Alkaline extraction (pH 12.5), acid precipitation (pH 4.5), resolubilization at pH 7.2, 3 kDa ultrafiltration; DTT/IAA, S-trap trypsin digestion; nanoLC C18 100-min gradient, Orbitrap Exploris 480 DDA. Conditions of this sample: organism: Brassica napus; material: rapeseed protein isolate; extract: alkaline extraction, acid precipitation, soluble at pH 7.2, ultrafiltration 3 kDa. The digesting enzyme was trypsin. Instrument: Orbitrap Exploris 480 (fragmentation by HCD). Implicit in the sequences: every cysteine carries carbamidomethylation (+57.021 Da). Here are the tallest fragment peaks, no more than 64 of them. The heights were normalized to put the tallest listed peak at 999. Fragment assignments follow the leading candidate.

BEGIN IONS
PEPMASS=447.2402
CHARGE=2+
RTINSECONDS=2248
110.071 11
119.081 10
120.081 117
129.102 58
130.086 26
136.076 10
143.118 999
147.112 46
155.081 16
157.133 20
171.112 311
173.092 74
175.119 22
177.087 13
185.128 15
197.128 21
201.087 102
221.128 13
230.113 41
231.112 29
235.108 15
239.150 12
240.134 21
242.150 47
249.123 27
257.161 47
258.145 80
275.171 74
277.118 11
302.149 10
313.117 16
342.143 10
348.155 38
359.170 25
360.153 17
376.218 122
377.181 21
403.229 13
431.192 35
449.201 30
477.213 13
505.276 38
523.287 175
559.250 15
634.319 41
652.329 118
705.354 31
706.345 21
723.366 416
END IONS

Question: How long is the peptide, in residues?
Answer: It has 8 residues.

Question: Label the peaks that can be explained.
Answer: 143.118 a2, 723.366 y6, 171.112 b2, 523.287 y4, 376.218 y3, 652.329 y5, 120.081 Imm-F, 201.087 internal-AE, 258.145 y2-NH3, 173.092 internal-AE-CO, 275.171 y2, 129.102 y1-H2O, 242.150 b3, 257.161 y2-H2O, 147.112 y1, 634.319 y5-H2O, 230.113 internal-TQ, 348.155 internal-AEF, 505.276 y4-H2O, 705.354 y6-H2O, 449.201 internal-AEFT, 231.112 internal-FT-H2O, 249.123 internal-FT, 130.086 y1-NH3, 359.170 internal-FTQ-H2O, 377.181 internal-FTQ, 706.345 y6-NH3, 157.133 internal-LA-CO, 185.128 internal-LA, 221.128 internal-FT-CO, 277.118 internal-EF

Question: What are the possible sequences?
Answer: GLAEFTQK
Confidence: very high
Competing matches: none

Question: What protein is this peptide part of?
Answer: ATP synthase F1 complex delta/epsilon subunit N-terminal domain-containing protein (HID58_024163, A0ABQ8D6L8, Brassica napus), residues 167 to 174 (other genes whose proteins hold it: 5).

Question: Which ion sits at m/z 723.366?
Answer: m/z 723.366 corresponds to y6, i.e. the last 6 residues (AEFTQK), charge 1+.